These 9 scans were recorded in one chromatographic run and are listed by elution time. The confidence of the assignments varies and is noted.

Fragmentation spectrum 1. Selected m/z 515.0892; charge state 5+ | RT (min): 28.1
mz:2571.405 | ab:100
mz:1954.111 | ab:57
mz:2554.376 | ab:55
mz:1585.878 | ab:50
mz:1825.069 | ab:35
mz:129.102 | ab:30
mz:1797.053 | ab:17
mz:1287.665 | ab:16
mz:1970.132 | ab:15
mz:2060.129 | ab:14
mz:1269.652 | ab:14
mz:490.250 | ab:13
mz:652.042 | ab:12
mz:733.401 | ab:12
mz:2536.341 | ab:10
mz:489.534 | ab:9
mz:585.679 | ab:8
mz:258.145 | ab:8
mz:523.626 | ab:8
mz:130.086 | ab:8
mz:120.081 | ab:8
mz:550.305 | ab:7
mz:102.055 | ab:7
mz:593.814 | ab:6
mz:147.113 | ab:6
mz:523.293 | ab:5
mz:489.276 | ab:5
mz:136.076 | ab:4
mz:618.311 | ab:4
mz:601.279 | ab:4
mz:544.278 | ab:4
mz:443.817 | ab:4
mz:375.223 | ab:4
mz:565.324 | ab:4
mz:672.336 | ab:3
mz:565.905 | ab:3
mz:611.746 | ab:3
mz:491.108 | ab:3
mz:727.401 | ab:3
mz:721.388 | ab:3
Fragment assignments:
y1 +K: 147.113
y3 +VE: 375.223
y4 +D: 490.250
y5 +Q: 618.311
b17: 1825.069
b18 +E: 1954.111
b18+++: 652.042
y1-H2O: 129.102
y1-NH3: 130.086
y2-H2O: 258.145
y5-NH3: 601.279
precursor: 2571.405
E immonium: 102.055
F immonium: 120.081
Candidate: ANARLFGIRAKRAKEAAEQDVEK [60%]

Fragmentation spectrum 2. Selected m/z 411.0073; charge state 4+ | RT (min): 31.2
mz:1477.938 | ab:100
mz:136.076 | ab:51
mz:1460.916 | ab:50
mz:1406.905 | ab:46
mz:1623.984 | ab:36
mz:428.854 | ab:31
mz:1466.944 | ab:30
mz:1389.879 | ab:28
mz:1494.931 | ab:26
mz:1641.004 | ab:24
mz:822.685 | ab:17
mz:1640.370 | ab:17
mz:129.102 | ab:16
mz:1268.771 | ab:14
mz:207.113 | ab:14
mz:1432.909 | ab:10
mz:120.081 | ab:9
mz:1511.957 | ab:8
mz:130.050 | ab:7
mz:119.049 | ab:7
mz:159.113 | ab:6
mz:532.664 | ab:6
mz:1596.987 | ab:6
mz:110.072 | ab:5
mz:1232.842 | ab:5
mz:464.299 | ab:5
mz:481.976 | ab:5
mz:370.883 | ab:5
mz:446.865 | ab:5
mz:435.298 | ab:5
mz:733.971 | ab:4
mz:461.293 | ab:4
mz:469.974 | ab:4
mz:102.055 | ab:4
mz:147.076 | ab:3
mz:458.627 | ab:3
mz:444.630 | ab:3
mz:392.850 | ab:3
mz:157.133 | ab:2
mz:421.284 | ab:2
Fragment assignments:
y1 +Q: 147.076
y11: 1406.905
y12 +A: 1477.938
b10: 1268.771
b11+++ +I: 461.293
b12 +L: 1494.931
y1-NH3: 130.050
y11-NH3: 1389.879
y12-NH3: 1460.916
a2: 207.113
a12: 1466.944
precursor: 1641.004
Y immonium: 136.076
Candidate: YAPRLRINKRILQ [65%]

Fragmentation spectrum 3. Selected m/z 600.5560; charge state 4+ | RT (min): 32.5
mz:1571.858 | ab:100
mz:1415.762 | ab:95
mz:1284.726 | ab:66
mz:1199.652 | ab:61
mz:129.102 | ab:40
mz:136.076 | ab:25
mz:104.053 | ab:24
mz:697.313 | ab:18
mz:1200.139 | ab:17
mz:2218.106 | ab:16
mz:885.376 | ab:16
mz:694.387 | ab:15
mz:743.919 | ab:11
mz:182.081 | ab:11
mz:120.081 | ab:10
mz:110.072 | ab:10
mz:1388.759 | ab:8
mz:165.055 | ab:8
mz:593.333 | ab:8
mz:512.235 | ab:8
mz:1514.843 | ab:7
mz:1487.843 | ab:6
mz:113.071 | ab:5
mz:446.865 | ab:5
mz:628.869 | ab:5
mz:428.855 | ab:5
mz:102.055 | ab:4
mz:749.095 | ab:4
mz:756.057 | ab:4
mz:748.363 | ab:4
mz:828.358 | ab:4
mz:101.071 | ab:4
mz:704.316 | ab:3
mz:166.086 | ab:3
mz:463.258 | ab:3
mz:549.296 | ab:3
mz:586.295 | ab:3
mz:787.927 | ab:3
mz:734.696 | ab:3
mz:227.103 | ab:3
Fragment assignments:
y1 +Y: 182.081
y4 +KDS: 512.235
y6 +GQ: 697.313
y7 +M: 828.358
y8 +G: 885.376
b11++: 593.333
b12 +V: 1284.726
b13 +M: 1415.762
b14 +V: 1514.843
b15 +G: 1571.858
Q immonium: 101.071
M immonium: 104.053
H immonium: 110.072
Y immonium: 136.076
Candidate: PSIVGRPRHQGVMVGMGQKDSY [90%]

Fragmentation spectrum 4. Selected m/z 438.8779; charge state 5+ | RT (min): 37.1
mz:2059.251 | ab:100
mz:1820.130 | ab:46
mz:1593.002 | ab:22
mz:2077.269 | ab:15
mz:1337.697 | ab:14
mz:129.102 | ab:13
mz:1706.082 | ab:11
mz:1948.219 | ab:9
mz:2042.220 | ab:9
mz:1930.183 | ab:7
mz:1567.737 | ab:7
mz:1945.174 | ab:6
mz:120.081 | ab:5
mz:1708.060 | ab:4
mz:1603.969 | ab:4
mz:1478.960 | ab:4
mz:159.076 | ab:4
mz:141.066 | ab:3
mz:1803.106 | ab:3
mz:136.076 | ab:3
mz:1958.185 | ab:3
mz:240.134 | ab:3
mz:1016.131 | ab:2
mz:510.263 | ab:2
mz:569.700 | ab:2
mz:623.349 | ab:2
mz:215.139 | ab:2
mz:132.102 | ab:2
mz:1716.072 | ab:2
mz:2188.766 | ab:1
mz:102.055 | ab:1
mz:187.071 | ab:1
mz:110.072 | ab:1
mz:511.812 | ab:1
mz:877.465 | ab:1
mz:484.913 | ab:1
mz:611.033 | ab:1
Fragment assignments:
y1 +L: 132.102
y12: 1478.960
y13 +N: 1593.002
y14 +I: 1706.082
y15 +N: 1820.130
y16 +K: 1948.219
y17 +E: 2077.269
b17: 2059.251
y15-NH3: 1803.106
b17-NH3: 2042.220
a2: 215.139
E immonium: 102.055
Candidate: LEKNINIVRKRLNRPLTL [90%]

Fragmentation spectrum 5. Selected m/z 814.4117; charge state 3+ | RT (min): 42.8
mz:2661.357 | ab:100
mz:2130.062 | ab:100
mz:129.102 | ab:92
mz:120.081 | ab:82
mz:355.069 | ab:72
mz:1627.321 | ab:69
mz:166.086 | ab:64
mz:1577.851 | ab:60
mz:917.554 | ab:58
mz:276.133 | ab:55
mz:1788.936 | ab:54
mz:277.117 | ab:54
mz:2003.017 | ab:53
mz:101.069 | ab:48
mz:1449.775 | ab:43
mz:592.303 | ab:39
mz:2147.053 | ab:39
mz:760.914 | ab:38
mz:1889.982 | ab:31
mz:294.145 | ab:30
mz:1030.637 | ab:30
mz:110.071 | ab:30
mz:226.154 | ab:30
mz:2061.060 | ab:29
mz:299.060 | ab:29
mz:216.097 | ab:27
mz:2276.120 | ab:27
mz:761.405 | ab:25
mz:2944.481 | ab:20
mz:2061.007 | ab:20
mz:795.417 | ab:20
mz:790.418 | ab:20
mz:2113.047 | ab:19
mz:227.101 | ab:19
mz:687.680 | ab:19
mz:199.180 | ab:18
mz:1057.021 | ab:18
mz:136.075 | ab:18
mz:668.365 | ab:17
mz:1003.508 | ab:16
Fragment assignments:
y1 +F: 166.086
y2 +Q: 294.145
b9: 917.554
b10 +L: 1030.637
b13++ +SM[Oxidation]A: 668.365
b14 +N: 1449.775
b15++ +A: 760.914
b16 +G: 1577.851
b18 +PN: 1788.936
b19 +T: 1889.982
b21 +NG: 2061.060
b23 +SQ: 2276.120
y2-H2O: 276.133
y2-NH3: 277.117
b22-H2O: 2130.062
a2: 199.180
int. NT: 216.097
Q immonium: 101.069
H immonium: 110.071
F immonium: 120.081
Candidate: ILKHTGPGILSM[Oxidation]ANAGPNTNGSQF [90%]

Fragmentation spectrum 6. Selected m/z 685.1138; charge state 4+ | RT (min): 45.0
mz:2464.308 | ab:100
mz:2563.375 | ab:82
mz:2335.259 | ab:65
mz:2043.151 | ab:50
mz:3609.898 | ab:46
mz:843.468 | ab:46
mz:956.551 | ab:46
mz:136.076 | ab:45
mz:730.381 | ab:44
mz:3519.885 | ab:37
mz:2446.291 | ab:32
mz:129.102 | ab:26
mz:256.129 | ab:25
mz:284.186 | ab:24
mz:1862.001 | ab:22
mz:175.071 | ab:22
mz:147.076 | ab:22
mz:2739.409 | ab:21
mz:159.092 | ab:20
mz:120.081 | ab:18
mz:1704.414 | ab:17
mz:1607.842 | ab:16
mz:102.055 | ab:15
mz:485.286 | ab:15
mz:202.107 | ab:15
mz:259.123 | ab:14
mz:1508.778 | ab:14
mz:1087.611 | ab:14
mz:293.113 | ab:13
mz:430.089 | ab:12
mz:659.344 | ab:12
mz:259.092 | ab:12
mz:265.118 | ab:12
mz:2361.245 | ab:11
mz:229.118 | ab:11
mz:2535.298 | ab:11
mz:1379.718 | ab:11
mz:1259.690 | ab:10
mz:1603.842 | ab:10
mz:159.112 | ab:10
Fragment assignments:
y6: 659.344
y7 +A: 730.381
y8 +I: 843.468
y9 +L: 956.551
y18: 2043.151
y20 +YE: 2335.259
y21 +E: 2464.308
y22 +V: 2563.375
b2 +SS: 175.071
b22: 2535.298
y21-H2O: 2446.291
b3-H2O: 256.129
a2: 147.076
int. VE: 229.118
int. EY-CO: 265.118
int. EY: 293.113
E immonium: 102.055
F immonium: 120.081
Y immonium: 136.076
Candidate: SSVEYEPKEKTFDKILIANRGEIA [90%]

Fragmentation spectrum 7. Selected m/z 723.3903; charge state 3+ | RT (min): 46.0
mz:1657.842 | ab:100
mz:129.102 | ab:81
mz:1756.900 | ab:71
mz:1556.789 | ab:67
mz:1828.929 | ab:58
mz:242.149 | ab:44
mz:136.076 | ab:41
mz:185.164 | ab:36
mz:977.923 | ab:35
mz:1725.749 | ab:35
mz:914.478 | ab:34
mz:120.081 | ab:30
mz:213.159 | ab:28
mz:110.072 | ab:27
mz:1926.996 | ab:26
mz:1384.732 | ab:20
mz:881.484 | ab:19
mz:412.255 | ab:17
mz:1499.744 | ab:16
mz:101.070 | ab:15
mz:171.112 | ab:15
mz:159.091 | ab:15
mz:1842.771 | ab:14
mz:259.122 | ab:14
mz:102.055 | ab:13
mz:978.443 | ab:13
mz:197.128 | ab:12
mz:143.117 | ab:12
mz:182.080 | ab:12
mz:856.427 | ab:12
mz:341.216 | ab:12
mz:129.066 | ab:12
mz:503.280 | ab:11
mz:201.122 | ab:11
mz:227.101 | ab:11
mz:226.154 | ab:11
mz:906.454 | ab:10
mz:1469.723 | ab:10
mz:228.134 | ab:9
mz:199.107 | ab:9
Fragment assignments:
y5: 503.280
y14: 1384.732
y15 +D: 1499.744
y16 +G: 1556.789
y17 +T: 1657.842
y18 +V: 1756.900
y19++ +A: 914.478
y20 +V: 1926.996
b2 +GA: 129.066
b3 +I: 242.149
b4 +V: 341.216
b5 +A: 412.255
y2-H2O: 171.112
a2: 101.070
int. IV-CO: 185.164
int. VT: 201.122
int. IV: 213.159
Candidate: GAIVAVTGDGVNDSPALKKADIG [90%]

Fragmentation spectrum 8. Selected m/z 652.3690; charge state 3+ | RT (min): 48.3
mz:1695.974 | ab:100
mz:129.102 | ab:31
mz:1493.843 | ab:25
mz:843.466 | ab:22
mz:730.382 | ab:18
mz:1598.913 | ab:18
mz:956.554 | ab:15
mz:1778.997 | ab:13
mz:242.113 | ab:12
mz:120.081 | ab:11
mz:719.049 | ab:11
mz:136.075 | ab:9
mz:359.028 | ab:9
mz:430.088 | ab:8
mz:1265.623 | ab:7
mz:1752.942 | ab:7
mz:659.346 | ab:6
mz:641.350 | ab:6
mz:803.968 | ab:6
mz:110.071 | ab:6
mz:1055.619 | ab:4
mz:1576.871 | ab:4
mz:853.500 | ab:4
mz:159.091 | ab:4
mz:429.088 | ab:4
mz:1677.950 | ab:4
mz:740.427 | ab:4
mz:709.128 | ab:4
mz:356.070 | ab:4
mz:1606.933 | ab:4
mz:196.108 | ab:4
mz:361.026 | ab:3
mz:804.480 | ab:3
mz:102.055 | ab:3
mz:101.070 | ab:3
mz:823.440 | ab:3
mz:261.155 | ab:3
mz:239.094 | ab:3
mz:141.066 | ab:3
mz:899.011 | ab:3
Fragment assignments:
y6: 659.346
y7 +A: 730.382
y8 +I: 843.466
y9 +L: 956.554
y10 +V: 1055.619
y16: 1598.913
y17 +P: 1695.974
y18++ +T: 899.011
b18: 1752.942
y17-H2O: 1677.950
y18-H2O: 1778.997
b2-H2O: 141.066
b3-H2O: 242.113
E immonium: 102.055
Candidate: GTTPGGSITKVLIANRGEIA [90%]

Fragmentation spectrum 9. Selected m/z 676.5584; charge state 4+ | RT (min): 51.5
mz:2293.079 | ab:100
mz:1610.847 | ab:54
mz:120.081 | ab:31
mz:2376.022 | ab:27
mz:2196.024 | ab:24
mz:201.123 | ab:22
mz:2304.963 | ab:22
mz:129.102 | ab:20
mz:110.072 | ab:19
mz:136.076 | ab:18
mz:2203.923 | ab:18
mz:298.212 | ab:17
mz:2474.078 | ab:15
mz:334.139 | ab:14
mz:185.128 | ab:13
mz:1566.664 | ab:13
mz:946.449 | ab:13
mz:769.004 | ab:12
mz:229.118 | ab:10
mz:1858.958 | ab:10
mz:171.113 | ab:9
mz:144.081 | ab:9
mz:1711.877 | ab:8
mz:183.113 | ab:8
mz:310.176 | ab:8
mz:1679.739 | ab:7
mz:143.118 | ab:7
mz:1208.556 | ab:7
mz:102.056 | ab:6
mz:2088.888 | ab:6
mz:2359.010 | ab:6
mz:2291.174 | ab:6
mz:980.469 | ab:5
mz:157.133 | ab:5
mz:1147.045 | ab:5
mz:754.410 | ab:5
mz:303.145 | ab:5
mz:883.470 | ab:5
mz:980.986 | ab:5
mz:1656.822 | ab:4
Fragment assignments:
y2 +HF: 303.145
y7: 946.449
y9 +FD: 1208.556
y13: 1566.664
y14 +L: 1679.739
y19: 2203.923
y20 +T: 2304.963
y20+++: 769.004
y21 +A: 2376.022
b2 +EV: 229.118
y21-NH3: 2359.010
b3-H2O: 310.176
a1: 102.056
a2: 201.123
H immonium: 110.072
F immonium: 120.081
Candidate: EVVATNGDTHLGGEDFDQRVMEHF [90%]

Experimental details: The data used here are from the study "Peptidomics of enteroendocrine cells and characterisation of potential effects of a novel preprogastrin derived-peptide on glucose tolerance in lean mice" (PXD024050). Sampled organism(s): Mus musculus. Protease digestion: not performed. Run on Q Exactive.